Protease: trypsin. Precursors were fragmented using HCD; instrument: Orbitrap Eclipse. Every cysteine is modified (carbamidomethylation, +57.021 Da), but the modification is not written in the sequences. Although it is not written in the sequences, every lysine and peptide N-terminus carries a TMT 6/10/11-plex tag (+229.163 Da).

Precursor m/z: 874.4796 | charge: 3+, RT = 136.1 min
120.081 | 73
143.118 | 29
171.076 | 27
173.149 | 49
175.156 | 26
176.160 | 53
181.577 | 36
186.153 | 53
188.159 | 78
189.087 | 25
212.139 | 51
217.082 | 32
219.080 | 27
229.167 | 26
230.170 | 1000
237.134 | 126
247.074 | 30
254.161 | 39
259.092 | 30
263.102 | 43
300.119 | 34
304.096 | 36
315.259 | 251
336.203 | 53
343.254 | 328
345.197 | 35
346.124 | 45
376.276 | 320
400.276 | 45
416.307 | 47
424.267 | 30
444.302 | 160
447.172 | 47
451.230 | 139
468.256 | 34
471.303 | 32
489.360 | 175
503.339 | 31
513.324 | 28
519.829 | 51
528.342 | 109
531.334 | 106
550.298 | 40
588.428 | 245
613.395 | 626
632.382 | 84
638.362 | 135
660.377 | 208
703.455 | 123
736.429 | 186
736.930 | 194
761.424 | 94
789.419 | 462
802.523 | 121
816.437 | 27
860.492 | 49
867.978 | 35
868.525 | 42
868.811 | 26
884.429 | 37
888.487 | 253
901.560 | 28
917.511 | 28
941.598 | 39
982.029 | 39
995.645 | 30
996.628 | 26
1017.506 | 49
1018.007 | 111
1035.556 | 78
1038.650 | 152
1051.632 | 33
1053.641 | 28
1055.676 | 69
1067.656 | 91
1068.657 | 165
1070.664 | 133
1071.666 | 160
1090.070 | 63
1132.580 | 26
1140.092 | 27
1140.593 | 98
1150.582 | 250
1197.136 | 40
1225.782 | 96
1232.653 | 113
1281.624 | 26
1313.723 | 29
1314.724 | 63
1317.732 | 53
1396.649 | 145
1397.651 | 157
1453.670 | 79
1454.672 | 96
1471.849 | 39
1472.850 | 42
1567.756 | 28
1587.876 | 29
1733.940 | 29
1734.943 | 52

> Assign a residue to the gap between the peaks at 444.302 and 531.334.
The gap is 87.032, which matches serine (S), residue mass 87.032.

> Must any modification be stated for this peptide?
No, nothing to report.

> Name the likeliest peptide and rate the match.
LTSEEVFDMDGIPRVDVLK, 0.99

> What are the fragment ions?
120.081 imm(F) | 171.076 int(TS-H2O) | 189.087 int(TS) | 217.082 int(SE) | 219.080 int(DM-CO) | 230.170 whole tag | 247.074 int(DM) | 254.161 int(PR) | 259.092 int(EE) | 263.102 int(FD) | 304.096 int(MDG) | 315.259 a1 | 343.254 b1 | 346.124 int(SEE) | 376.276 y1 | 416.307 a2 | 424.267 int(GIPR) | 444.302 b2 | 447.172 int(TSEE) | 468.256 int(PRVD) | 471.303 y6-NH3(2+) | 489.360 y2 | 503.339 a3 | 513.324 b3-H2O | 519.829 y7-NH3(2+) | 528.342 y7(2+) | 531.334 b3 | 588.428 y3 | 613.395 y9(2+) | 632.382 a4 | 660.377 b4 | 703.455 y4 | 736.429 y11(2+) | 736.930 y11(2+) 13C | 761.424 a5 | 789.419 b5 | 802.523 y5 | 860.492 a6 | 868.811 parent-NH3(3+) | 888.487 b6 | 941.598 y6-NH3 | 1017.506 b16(2+) | 1018.007 b16(2+) 13C | 1035.556 b7 | 1038.650 y7-NH3 | 1055.676 y7 | 1132.580 b8-H2O | 1140.092 y18(2+) | 1150.582 b8 | 1225.782 y9 | 1281.624 b9 | 1396.649 b10 | 1397.651 b10 13C | 1453.670 b11 | 1454.672 b11 13C | 1471.849 y11 | 1472.850 y11 13C | 1733.940 y13 | 1734.943 y13 13C

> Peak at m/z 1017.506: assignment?
m/z 1017.506 is labelled b16(2+), which refers to the first 16 residues (LTSEEVFDMDGIPRVD), charge 2+.

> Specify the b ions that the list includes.
b1, b2, b3, b4, b5, b6, b7, b8, b9, b10, b11 and b16.

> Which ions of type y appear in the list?
y1, y2, y3, y4, y5, y7, y9, y11, y13 and y18.